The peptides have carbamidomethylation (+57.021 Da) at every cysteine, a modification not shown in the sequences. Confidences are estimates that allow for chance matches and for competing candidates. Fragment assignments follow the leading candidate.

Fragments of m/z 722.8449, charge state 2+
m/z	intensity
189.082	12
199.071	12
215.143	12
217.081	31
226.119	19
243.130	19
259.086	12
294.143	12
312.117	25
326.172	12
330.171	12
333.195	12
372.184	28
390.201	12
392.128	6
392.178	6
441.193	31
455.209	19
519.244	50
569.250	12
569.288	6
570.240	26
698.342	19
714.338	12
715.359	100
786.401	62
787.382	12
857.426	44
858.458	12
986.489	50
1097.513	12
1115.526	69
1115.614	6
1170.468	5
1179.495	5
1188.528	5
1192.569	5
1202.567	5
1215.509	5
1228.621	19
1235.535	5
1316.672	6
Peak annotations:
m/z 390.201: y3
m/z 519.244: y4
m/z 715.359: y6
m/z 786.401: y7
m/z 857.426: y8
m/z 986.489: y9
m/z 1115.526: y10
m/z 1228.621: y11
m/z 217.081: b2
m/z 330.171: b3
m/z 372.184: y3-H2O
m/z 698.342: y6-NH3
m/z 1097.513: y10-H2O
m/z 199.071: b2-H2O
m/z 441.193: b4-H2O
m/z 570.240: b5-H2O
m/z 714.338: p-NH3^2+
m/z 326.172: int PVE
Best match: ESIEEAAPVEENK
Chance of being right: 99%
Other candidates: -
Chemical formula: C60H97N15O26
Precursor mass error: +1.6 ppm
Share of listed intensity explained: 71%
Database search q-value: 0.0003
Residues whose order the peaks leave open: E1-S2, P8-V9, E11-K13

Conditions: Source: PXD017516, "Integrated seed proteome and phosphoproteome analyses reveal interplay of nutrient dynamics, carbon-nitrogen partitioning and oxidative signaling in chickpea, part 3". Origin (species): Cicer arietinum. Proteins were cut into peptides with trypsin. Instrument | TripleTOF 6600.